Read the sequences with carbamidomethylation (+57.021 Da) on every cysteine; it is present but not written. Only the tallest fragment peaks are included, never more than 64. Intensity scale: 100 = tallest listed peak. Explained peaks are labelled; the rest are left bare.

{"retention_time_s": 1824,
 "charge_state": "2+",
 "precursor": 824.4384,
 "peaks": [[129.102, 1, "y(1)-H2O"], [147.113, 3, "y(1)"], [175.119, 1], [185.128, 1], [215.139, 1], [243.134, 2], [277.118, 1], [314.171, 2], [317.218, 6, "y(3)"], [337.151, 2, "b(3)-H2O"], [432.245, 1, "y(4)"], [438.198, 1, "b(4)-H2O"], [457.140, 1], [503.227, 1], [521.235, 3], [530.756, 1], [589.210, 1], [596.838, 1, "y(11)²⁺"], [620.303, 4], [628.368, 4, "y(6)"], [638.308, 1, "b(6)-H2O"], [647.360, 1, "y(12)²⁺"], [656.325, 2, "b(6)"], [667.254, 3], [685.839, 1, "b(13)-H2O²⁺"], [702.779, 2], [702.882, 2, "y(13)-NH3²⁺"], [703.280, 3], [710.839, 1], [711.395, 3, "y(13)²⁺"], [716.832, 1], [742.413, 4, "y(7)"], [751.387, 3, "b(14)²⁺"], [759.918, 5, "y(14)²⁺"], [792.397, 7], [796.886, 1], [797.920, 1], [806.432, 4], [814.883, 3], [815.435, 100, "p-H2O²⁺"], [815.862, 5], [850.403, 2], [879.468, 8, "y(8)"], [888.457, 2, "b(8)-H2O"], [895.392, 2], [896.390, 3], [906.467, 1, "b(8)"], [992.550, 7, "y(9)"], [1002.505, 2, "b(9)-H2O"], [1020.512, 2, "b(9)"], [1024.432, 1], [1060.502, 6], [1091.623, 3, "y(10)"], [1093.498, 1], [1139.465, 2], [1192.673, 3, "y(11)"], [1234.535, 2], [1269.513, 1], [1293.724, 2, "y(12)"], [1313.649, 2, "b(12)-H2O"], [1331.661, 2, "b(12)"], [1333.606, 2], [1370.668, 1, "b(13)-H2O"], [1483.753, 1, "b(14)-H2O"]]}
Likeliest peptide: EPQTTVIHNPVDGIK
Match confidence: 99%
Precursor mass error: -0.3 ppm
Matched intensity: 71%
Bond coverage: 12 of 14
Neutral mass: 1646.862 Da
Order not fixed by the main ion series: P10-V11, G13-I14

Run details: Sample conditions: run type: standard. Fragmentation was carried out by HCD. Source: synthetic peptides.